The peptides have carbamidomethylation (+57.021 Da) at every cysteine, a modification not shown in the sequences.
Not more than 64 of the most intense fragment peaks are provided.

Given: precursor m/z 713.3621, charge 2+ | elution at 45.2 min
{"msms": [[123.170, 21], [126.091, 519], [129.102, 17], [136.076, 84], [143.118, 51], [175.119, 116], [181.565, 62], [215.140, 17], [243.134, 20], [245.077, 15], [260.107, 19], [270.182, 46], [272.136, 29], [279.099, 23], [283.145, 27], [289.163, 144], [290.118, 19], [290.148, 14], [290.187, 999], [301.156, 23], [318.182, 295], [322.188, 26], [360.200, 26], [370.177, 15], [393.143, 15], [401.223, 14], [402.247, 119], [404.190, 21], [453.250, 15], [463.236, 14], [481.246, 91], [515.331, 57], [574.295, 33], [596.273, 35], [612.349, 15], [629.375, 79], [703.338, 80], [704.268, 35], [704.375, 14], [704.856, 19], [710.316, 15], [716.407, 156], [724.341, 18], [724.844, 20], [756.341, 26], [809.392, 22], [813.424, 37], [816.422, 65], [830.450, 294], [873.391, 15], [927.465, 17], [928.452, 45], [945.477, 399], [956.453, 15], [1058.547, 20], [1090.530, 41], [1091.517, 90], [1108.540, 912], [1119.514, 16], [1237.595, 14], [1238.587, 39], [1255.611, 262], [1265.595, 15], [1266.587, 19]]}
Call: K[+42.0106]FYDNSNLINR
Certainty: 0.99
Other possibilities: none
Modified residues: acetylation on K1; Chemical formula: C63H96N18O20; Calculated monoisotopic mass: 1424.7048 Da; Precursor mass error: +3.4 ppm; Intensity explained: 86%; Protein match: Protein CCC1 (CCC1, P47818); Location: 171-181; Species: Saccharomyces cerevisiae; Measured neutral mass: 1424.710 Da
Peak annotations: 175.119 -> y(1) | 289.163 -> y(2) | 402.247 -> y(3) | 515.331 -> y(4) | 629.375 -> y(5) | 716.407 -> y(6) | 830.450 -> y(7) | 945.477 -> y(8) | 1108.540 -> y(9) | 1255.611 -> y(10) | 318.182 -> b(2) | 481.246 -> b(3) | 596.273 -> b(4) | 710.316 -> b(5) | 272.136 -> y(2)-NH3 | 612.349 -> y(5)-NH3 | 813.424 -> y(7)-NH3 | 927.465 -> y(8)-H2O | 928.452 -> y(8)-NH3 | 1090.530 -> y(9)-H2O | 1091.517 -> y(9)-NH3 | 1237.595 -> y(10)-H2O | 1238.587 -> y(10)-NH3 | 301.156 -> b(2)-NH3 | 463.236 -> b(3)-H2O | 143.118 -> a(1) | 290.187 -> a(2) | 453.250 -> a(3) | 279.099 -> int. YD | 393.143 -> int. YDN | 126.091 -> immonium K(ac)-NH3 | 136.076 -> immonium Y

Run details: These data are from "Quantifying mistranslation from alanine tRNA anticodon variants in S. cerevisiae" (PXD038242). Sample organism: Saccharomyces cerevisiae. Bead-beating lysis, reduction/alkylation, LysC digestion (or Sulfo-NHS acetylation plus trypsin for Lys variants), C18 stage-tip desalting; C18 nanoLC 95-min gradient, Orbitrap Eclipse data-dependent HCD MS/MS. Sample details: material: cells; medium: medium lacking leucine and uracil. The proteins underwent trypsin digestion. Note that the data were acquired on Orbitrap Eclipse with HCD fragmentation.